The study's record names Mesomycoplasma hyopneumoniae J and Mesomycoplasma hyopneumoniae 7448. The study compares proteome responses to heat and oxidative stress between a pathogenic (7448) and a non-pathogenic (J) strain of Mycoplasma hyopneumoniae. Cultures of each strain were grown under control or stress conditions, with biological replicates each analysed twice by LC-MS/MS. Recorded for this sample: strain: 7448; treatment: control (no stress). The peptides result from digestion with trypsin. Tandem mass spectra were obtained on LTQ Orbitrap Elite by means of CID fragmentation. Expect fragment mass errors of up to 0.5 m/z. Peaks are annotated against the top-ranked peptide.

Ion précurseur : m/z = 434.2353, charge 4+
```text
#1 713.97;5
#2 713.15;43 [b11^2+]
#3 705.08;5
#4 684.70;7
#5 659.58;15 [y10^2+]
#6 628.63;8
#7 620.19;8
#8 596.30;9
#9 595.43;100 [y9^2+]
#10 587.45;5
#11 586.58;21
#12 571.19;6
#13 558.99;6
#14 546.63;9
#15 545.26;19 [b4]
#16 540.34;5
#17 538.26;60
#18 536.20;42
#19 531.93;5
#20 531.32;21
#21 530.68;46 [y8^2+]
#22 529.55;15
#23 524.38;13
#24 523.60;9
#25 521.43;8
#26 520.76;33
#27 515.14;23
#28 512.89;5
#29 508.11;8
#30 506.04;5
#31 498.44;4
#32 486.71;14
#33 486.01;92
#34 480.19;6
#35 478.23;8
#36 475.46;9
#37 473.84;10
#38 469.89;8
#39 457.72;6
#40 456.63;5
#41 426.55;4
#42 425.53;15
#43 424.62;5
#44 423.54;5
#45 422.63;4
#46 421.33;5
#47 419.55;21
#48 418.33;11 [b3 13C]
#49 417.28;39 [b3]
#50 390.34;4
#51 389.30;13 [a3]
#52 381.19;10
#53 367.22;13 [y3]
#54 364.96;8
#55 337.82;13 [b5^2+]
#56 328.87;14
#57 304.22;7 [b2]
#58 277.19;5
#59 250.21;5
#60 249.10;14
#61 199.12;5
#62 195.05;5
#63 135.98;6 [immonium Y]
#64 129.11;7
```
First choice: RFIKEFRDFQGYK (99%)
Molecular formula: C82H120N22O20
Matched intensity: 34%
Backbone bonds with an ion: 6 of 12
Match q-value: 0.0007
Source protein: Large ribosomal subunit protein uL3 (rplC, Q4AAE0)
Organism: Mesomycoplasma hyopneumoniae
Precursor neutral mass: 1732.912 Da
Order not shown by the fragments: R1-F2, F6-Q10, Y12-K13